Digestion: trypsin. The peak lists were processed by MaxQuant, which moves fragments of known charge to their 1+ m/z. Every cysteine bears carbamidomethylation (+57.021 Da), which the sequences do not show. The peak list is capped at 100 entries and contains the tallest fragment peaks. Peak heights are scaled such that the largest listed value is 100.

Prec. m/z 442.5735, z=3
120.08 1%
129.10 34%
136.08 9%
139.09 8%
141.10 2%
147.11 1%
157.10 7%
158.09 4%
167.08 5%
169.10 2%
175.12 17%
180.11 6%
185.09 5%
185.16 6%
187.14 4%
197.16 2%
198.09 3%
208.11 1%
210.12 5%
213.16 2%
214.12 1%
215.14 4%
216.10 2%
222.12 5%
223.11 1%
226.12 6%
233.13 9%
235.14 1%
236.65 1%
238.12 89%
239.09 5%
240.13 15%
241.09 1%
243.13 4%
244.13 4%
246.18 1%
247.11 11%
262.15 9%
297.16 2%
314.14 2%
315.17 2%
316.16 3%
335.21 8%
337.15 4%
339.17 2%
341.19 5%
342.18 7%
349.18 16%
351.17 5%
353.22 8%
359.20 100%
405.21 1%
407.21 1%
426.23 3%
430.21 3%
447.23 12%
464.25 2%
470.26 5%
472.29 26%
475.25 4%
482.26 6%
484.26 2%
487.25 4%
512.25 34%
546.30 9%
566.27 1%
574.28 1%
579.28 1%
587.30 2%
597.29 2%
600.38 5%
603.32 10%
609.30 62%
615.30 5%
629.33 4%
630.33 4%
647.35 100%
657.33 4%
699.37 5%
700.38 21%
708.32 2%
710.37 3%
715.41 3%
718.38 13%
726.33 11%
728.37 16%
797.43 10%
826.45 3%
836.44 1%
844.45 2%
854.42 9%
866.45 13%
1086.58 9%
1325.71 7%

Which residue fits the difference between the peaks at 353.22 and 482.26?
The gap amounts to 129.04; the matching residue is glutamate (E) at residue mass 129.04.

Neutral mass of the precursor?
Computed: 1324.699 Da. Method: (m/z − 1.00728) × 3.

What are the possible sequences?
[-17.0265]-QKLEEDKLPSR (0.99)

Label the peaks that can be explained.
158.09: y1-NH3
175.12: y1
180.11: y3++
222.12: b2-H2O
223.11: b2-NH3
236.65: y4++
240.13: b2
262.15: y2
297.16: b5-H2O++
335.21: b3-H2O
341.19: y3-H2O
342.18: y3-NH3
353.22: b3
359.20: y3
464.25: b4-H2O
472.29: y4
475.25: b8-H2O++
482.26: b4
484.26: b8++
487.25: y8++
600.38: y5
708.32: b6-H2O
715.41: y6
726.33: b6
826.45: y7-H2O
844.45: y7
854.42: b7
1086.58: y9
1325.71: p

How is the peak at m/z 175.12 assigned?
m/z 175.12 is y1: the last residue (R), charge 1+.